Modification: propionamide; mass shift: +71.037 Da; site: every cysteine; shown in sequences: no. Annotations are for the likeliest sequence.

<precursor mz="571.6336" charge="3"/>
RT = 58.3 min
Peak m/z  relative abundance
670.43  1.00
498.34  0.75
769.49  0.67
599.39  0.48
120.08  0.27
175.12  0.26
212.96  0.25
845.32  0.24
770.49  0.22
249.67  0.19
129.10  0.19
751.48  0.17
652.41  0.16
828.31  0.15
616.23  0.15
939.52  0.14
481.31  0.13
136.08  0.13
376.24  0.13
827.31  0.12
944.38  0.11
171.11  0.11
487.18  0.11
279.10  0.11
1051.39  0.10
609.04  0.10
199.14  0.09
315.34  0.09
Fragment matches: int(VA) = 171.11, y1 = 175.12, int(VV) = 199.14, y4++ = 249.67, y7-H2O++ = 376.24, y4-NH3 = 481.31, b4 = 487.18, y4 = 498.34, y5 = 599.39, b5 = 616.23, y6-H2O = 652.41, y6 = 670.43, y7-H2O = 751.48, y7 = 769.49, b8-H2O = 827.31, b8-NH3 = 828.31, b8 = 845.32
Peptide matches: {"NDQEETAGVVATPLIR": "confident, 99%"}
Theoretical neutral mass: 1711.8741 Da
Precursor mass error: +2.9 ppm
Matched intensity: 74%
Backbone bonds with an ion: 8 of 15
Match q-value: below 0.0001
Protein's organism: Bos taurus

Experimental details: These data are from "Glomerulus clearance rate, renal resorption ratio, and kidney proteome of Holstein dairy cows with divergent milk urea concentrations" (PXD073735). The sample was taken from Bos taurus. Sample conditions: strain: German Holstein; material: kidney cortex and medulla; medium: total mixed ration, 15% crude protein. The proteins were cleaved with trypsin. The mass spectrometer was Q Exactive HF.